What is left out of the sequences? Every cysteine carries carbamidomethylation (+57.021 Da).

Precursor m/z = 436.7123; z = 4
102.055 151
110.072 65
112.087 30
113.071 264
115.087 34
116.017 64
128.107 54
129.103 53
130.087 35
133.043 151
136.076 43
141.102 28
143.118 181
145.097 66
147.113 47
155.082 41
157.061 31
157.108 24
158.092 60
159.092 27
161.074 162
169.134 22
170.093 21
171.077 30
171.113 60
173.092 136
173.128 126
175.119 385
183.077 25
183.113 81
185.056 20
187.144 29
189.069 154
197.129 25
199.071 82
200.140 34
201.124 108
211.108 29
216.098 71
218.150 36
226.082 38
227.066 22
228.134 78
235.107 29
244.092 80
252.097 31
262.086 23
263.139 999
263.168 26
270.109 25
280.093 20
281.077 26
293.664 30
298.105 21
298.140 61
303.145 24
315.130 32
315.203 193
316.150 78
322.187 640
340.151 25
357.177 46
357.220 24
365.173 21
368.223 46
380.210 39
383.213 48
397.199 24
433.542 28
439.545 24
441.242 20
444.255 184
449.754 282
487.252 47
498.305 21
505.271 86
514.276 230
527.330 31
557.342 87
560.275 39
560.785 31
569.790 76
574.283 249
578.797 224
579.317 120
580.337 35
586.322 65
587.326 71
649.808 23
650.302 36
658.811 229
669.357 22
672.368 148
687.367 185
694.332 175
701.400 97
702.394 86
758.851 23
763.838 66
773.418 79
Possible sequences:
1) INEACEEYRPVAHR	99%
Mods: only the fixed ones | Formula: C73H114N24O24S | Calculated monoisotopic mass: 1742.8159 Da | Precursor mass error: +2.4 ppm | Intensity explained: 30% | Bond coverage: 9 of 13 | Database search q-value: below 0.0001 | Measured neutral mass: 1742.820 Da | Residues whose order the peaks leave open: I1-N2, R9-V11, A12-H13
Peak annotations: {"immonium E": 102.055, "immonium H": 110.072, "immonium R-NH3": 112.087, "immonium C(cam)": 133.043, "immonium Y": 136.076, "y1-H2O": 157.108, "y1-NH3": 158.092, "y1": 175.119, "a2": 200.140, "b2-NH3": 211.108, "b2": 228.134, "NEA internal": 315.130, "b3-NH3": 340.151, "b3": 357.177, "y6^2": 368.223, "y3": 383.213, "y10^3": 439.545, "y7-NH3^2": 441.242, "y7^2": 449.754, "y8-H2O^2": 505.271, "y8^2": 514.276, "y9-H2O^2": 569.790, "y9^2": 578.797, "y10-H2O^2": 649.808, "y10-NH3^2": 650.302, "y10^2": 658.811, "y11^2": 694.332, "y12^2": 758.851}

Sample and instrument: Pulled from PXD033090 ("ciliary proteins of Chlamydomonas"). The sample was taken from Chlamydomonas reinhardtii. The sample: strain: 21gr (CC-1690, mt+); genotype: wild type; material: cilia. Proteolysis: trypsin. MS2 spectra: HCD, acquired on Q Exactive HF.